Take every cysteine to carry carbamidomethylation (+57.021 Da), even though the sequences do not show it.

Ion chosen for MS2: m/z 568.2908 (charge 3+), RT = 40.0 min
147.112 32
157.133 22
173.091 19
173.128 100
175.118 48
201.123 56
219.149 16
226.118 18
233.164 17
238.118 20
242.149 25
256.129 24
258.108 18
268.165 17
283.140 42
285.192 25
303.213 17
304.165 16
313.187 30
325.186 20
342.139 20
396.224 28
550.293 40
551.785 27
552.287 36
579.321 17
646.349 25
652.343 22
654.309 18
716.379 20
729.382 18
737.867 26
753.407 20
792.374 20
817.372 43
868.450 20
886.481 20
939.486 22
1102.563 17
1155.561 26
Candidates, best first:
1. TVAIYSEADAN[Deamidated]ALHVK (low, 55%)
Neutral mass: 1701.851 Da
Interpreted peaks: 147.112 is y1 | 173.128 is a2 | 201.123 is b2 | 258.108 is ADA internal | 868.450 is y8 | 939.486 is y9 | 1155.561 is y11

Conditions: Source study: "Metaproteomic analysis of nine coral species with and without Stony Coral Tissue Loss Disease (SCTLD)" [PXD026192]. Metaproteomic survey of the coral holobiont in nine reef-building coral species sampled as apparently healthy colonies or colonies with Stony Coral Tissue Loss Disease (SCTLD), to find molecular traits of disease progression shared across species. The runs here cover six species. The sample: organism: Dichocoenia stokesii; material: coral nubbin (tissue with skeleton). Enzyme used for proteolysis: trypsin. The mass spectrometer used for acquisition was Orbitrap Fusion Lumos.